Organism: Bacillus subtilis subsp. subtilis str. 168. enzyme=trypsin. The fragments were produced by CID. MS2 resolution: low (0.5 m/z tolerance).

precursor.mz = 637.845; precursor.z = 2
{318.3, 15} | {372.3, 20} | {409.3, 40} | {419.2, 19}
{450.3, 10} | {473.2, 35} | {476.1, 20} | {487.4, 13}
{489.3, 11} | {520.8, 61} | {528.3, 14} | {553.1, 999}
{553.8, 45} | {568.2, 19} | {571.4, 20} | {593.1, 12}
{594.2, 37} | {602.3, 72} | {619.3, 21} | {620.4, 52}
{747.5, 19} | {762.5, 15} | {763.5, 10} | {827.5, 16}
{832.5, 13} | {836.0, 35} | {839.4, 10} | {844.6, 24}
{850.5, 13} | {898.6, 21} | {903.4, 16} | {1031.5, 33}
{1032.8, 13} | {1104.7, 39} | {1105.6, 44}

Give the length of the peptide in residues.
Number of residues: 11.

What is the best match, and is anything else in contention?
AVPM[+15.9949]IEVFQPK [almost certain, 98%]

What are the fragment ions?
- 372.3: y3
- 553.1: y9++
- 602.3: y10++
- 1104.7: y9

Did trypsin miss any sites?
No, none.

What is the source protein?
1-deoxy-D-xylulose 5-phosphate reductoisomerase (dxr, O31753), residues 42 to 52.

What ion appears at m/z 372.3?
The peak at m/z 372.3 is assigned to y3, which represents the last 3 residues (QPK), charge 1+.

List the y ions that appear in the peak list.
y3, y9 and y10.